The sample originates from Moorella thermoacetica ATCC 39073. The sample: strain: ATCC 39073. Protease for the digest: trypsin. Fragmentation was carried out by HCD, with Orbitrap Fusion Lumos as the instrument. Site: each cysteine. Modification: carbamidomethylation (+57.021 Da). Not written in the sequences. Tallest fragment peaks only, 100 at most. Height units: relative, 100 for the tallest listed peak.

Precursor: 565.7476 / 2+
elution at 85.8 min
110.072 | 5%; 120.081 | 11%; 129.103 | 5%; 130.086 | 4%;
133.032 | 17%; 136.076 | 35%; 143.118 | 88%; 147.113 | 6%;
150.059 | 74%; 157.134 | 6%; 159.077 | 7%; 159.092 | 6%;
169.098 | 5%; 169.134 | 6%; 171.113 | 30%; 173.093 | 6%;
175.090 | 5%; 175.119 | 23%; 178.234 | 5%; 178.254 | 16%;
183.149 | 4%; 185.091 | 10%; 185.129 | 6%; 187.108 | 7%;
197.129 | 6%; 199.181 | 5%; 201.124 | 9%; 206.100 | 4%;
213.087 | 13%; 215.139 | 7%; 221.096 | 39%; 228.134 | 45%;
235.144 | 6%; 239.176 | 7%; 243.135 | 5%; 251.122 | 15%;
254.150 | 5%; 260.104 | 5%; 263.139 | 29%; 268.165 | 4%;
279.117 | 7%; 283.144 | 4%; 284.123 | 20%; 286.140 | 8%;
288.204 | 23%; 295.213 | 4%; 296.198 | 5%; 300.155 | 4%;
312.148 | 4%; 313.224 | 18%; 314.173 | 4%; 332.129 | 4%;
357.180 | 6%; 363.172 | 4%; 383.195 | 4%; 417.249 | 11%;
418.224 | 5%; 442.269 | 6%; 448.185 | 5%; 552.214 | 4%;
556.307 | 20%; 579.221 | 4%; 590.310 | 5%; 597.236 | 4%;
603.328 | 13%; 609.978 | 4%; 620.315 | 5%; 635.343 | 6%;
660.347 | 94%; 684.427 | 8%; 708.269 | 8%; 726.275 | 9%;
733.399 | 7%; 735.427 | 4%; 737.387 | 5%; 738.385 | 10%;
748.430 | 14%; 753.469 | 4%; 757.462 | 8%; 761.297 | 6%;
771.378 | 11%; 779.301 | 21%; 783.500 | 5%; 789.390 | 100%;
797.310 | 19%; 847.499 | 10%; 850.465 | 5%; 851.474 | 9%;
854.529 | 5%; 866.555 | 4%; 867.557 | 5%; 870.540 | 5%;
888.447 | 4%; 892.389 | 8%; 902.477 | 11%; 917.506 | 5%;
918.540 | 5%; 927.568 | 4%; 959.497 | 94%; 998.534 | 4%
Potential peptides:
* TGSYGMEALAM: almost certain, 99%
PTMs: none; Theoretical neutral mass: 1129.4784 Da; Precursor mass error: +2.0 ppm; Explained intensity: 18%; Bond coverage: 6 of 10; Cleavage: one end was not made by the enzyme; Residues whose order the peaks leave open: T1-G2, S3-M6
Peak assignments: 136.076 -> Y immonium, 150.059 -> y1, 159.077 -> b2, 221.096 -> y2, 448.185 -> b5-H2O, 579.221 -> b6-H2O, 597.236 -> b6, 708.269 -> b7-H2O, 726.275 -> b7, 779.301 -> b8-H2O, 797.310 -> b8, 892.389 -> b9-H2O